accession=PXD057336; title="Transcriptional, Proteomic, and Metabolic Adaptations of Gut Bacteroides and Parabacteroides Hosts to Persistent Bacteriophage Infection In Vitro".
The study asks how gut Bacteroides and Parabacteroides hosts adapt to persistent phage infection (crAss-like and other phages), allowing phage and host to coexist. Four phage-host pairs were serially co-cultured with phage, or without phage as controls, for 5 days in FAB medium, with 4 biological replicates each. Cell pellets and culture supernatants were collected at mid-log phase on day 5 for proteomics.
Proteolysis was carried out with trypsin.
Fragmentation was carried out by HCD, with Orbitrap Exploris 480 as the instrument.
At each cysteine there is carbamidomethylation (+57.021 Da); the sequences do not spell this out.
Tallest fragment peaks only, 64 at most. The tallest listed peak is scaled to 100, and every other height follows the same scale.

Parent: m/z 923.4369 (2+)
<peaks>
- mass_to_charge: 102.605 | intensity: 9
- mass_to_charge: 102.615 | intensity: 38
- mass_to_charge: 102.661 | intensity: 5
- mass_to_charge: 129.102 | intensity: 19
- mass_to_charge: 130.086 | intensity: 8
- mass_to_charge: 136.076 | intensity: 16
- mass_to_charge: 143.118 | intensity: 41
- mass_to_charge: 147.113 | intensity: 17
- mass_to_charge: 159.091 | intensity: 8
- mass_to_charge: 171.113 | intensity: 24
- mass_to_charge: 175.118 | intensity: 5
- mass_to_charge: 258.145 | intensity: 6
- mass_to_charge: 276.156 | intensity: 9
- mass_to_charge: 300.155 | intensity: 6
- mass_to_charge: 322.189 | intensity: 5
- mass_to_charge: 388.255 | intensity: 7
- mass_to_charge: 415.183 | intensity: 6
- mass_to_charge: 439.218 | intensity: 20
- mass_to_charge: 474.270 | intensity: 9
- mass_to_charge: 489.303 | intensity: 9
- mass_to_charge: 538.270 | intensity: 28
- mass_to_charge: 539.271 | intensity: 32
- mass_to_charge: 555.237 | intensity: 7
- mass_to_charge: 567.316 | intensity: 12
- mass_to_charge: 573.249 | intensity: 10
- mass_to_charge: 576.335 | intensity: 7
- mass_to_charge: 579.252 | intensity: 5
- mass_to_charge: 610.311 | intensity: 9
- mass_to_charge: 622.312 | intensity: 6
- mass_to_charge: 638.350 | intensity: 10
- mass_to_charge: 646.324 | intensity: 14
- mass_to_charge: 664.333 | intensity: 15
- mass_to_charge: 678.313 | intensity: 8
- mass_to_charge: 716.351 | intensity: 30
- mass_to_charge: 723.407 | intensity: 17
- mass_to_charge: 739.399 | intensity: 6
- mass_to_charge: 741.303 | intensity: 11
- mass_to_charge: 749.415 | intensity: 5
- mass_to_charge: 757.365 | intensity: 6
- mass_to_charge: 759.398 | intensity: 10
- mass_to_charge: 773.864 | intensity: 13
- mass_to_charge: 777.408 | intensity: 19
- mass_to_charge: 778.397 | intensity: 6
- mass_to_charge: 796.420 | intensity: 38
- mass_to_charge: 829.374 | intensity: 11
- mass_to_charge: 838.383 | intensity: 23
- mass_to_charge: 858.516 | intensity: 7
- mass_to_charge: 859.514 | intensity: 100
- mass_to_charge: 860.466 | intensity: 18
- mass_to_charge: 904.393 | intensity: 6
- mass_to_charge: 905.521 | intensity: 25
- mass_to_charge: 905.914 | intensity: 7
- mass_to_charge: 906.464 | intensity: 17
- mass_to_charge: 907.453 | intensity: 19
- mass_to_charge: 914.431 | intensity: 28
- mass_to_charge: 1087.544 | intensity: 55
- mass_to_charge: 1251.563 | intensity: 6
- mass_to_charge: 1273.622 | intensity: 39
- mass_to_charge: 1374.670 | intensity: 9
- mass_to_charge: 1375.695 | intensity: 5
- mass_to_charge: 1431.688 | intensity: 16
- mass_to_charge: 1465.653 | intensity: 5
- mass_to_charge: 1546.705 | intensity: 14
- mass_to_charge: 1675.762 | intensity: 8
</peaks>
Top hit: GIEDGTWYQGTAKYEK (confident, 99%)
Mods: none | Formula: C83H120N20O28 | Share of listed intensity explained: 55% | Bond coverage: 13 of 15 | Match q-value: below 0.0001 | Neutral mass: 1844.859 Da | Order taken from the database: G1-I2, Y8-Q9
Ion assignments: 129.102 = y(1)-H2O, 130.086 = y(1)-NH3, 136.076 = immonium Y, 143.118 = a(2), 147.113 = y(1), 159.091 = immonium W, 171.113 = b(2), 258.145 = y(2)-H2O, 276.156 = y(2), 300.155 = b(3), 415.183 = b(4), 439.218 = y(3), 555.237 = b(6)-H2O, 567.316 = y(4), 573.249 = b(6), 579.252 = int. TWYQ, 638.350 = y(5), 716.351 = y(12)++, 739.399 = y(6), 773.864 = y(13)++, 796.420 = y(7), 829.374 = y(14)-H2O++, 838.383 = y(14)++, 906.464 = y(8)-H2O, 907.453 = y(8)-NH3, 914.431 = p-H2O++, 1087.544 = y(9), 1273.622 = y(10), 1374.670 = y(11), 1431.688 = y(12), 1546.705 = y(13), 1675.762 = y(14)